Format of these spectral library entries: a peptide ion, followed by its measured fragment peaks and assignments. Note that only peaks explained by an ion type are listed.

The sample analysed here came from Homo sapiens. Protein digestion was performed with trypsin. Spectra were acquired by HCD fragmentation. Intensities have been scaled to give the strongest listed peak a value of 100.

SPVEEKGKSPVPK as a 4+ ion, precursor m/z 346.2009
  (129.104; 51) y1-H2O
  (130.087; 12) y1-NH3
  (147.114; 20) y1
  (157.099; 31) a2
  (185.094; 14) b2
  (220.649; 18) y4++
  (226.157; 26) y2-H2O
  (244.168; 100) y2
  (264.164; 4) y5++
  (266.153; 3) b3-H2O
  (324.444; 15) y12++++
  (324.694; 19) y12++++ M+1
  (343.238; 4) y3
  (399.902; 15) y11+++
  (420.773; 4) y8++
  (428.235; 11) b8++
  (432.254; 31) y12+++
  (440.295; 8) y4
  (476.286; 4) y9-H2O++
  (485.293; 4) y9++
  (540.813; 18) y10-H2O++
  (549.819; 18) y10++
  (599.350; 16) y11++
  (712.434; 3) y7
  (837.449; 3) b8-H2O
  (855.465; 8) b8
Probability: 99%

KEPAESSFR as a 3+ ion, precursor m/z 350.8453
  (120.081; 6) Imm-F
  (147.077; 6) internal-SS-CO
  (158.093; 3) y1-NH3
  (169.098; 7) b3-H2O++
  (175.072; 2) internal-SS
  (175.120; 16) y1
  (205.114; 5) y3++
  (240.135; 15) b2-H2O
  (241.118; 3) b2-NH3
  (248.629; 9) y4++
  (258.145; 17) b2
  (278.144; 3) b5++
  (298.141; 11) internal-EPA
  (322.188; 34) y2
  (337.187; 3) b3-H2O
  (338.171; 7) b3-NH3
  (344.841; 7) parent-H2O+++
  (345.171; 9) parent-NH3+++
  (355.199; 40) b3
  (388.191; 6) y7-H2O++
  (408.228; 4) b4-H2O
  (409.219; 58) y3
  (426.236; 85) b4
  (478.241; 3) y4-H2O
  (479.231; 3) y4-NH3
  (496.253; 100) y4
  (555.279; 20) b5
  (607.285; 31) y5-H2O
  (625.296; 11) y5
Probability: 99%

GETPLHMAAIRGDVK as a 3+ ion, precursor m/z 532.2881
  (110.073; 37) Imm-H
  (129.104; 30) y1-H2O
  (130.088; 11) y1-NH3
  (147.114; 43) y1
  (159.078; 41) a2
  (187.073; 71) b2
  (246.184; 100) y2
  (269.109; 12) internal-HM
  (288.121; 17) b3
  (348.207; 26) internal-PLH
  (470.268; 11) y13+++
  (470.602; 17) y13+++ M+1
  (480.776; 8) y9++
  (549.306; 72) y10++
  (605.849; 11) y11++
  (654.371; 49) y12++
  (666.339; 9) b13-H2O++
  (666.839; 17) b13-NH3++
  (675.342; 54) b13++
  (675.844; 56) b13++ M+1
  (704.902; 13) y13++
  (716.370; 14) b14-NH3++
  (829.496; 31) y8
  (960.533; 31) y9
Probability: 99%

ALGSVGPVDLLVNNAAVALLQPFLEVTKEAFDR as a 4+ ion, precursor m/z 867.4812
  (157.133; 18) a2
  (175.119; 17) y1
  (185.129; 16) b2
  (229.094; 7) internal-NN
  (242.150; 36) b3
  (284.197; 11) internal-VAL
  (300.131; 13) internal-NNA
  (311.172; 12) b4-H2O
  (355.234; 15) internal-LLQ
  (397.280; 8) internal-VALL
  (410.240; 12) b5-H2O
  (428.250; 13) b5
  (677.852; 10) y11++
  (726.382; 40) y12++
  (765.388; 12) y6
  (781.402; 20) y13-H2O++
  (781.898; 23) y13-NH3++
  (796.416; 14) b9
  (846.950; 12) y14++
  (909.505; 15) b10
  (939.006; 26) y16++
  (965.501; 18) y8
  (988.541; 13) y17++
  (1024.062; 11) y18++
  (1094.550; 28) y9
  (1207.631; 15) y10
  (1451.751; 100) y12
  (1579.819; 30) y13
  (1805.967; 8) y15
Probability: 99%